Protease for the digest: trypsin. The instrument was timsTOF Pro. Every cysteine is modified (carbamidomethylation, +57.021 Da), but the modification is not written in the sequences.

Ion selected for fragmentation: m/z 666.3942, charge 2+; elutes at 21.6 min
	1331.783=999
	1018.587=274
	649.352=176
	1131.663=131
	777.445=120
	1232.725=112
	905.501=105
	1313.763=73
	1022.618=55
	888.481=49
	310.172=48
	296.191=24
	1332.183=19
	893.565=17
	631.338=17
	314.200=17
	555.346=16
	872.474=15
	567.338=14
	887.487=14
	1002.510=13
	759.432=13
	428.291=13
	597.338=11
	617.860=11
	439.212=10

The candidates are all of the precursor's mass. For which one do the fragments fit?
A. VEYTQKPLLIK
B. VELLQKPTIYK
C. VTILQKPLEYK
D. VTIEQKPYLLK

The answer is C, VTILQKPLEYK.

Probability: 0.99
Annotation: b_3-H2O 296.191, y_2 310.172, y_3 439.212, b_5 555.346, y_5-H2O 631.338, y_5 649.352, y_6-H2O 759.432, y_6 777.445, y_7-H2O 887.487, y_7-NH3 888.481, b_8 893.565, y_7 905.501, y_8 1018.587, b_9 1022.618, y_9 1131.663, y_10 1232.725, precursor 1331.783